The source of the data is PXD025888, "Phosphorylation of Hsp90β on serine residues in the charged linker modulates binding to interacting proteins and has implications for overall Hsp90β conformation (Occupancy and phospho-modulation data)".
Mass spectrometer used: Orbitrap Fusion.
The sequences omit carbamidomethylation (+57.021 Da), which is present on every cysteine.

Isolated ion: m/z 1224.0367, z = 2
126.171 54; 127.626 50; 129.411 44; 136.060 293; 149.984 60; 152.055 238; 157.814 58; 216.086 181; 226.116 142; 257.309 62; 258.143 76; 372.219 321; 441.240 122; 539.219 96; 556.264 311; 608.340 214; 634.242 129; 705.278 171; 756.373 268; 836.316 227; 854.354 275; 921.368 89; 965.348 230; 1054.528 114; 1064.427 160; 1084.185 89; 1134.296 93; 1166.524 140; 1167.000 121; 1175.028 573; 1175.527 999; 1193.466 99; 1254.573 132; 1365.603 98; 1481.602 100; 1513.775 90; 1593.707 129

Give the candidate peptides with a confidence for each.
KECSEAMEVETSVISIDS[Phospho]PQK (very high)

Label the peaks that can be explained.
372.219 is y3, 539.219 is y4, 854.354 is y7, 1254.573 is y11, 258.143 is b2, 634.242 is b5, 705.278 is b6, 836.316 is b7, 965.348 is b8, 1064.427 is b9, 1193.466 is b10, 1593.707 is b14, 441.240 is y4-H3PO4, 556.264 is y5-H3PO4, 756.373 is y7-H3PO4, 1365.603 is y12-H2O, 1175.028 is parent-H3PO4++, 226.116 is int(PQ), 1175.527 is parent-H3PO4++ iso1

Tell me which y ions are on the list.
y3, y4, y7 and y11.

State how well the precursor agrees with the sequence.
Computed m/z 1224.0395, giving -2.3 ppm error.

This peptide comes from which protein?
TP53-binding protein 1 (TP53BP1, Q12888), residues 710 to 730.